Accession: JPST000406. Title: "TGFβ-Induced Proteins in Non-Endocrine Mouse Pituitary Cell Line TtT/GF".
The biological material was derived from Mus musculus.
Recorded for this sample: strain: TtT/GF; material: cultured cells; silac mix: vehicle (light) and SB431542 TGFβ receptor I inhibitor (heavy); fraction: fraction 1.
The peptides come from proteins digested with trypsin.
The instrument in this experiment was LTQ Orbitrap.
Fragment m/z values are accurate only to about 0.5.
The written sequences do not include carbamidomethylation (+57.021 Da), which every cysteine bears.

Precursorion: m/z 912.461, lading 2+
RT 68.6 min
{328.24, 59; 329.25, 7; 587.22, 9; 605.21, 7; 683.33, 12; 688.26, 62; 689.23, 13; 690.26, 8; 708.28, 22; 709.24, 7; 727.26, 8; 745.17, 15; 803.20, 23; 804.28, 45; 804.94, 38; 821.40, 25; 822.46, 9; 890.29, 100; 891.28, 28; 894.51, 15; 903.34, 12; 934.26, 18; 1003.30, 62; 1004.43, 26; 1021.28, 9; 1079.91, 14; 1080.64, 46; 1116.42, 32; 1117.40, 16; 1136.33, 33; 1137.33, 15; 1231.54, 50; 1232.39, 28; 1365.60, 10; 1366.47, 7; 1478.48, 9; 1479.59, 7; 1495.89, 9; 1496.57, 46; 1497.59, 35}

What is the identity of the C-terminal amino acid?
Residue: arginine (R).

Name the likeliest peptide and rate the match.
1. TDLEK(+6)DIISDTSGDFR(+6): 99%

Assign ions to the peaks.
y2 328.24
y5 587.22
y12++ 683.33
y6 688.26
y6 isotope 689.23
b6 708.28
b6 isotope 709.24
y7 803.20
y14++ or b7-NH3 804.28
b7 821.40
b7 isotope 822.46
y8 890.29
y8 isotope 891.28
precursor-H2O++ 903.34
b8 934.26
y9 1003.30
b9 1021.28
y10 1116.42
y10 isotope 1117.40
b10 1136.33
b10 isotope 1137.33
y11 1231.54
y11 isotope 1232.39
y12 1365.60
y12 isotope 1366.47
b14-H2O 1478.48
b14 1496.57
b14 isotope 1497.59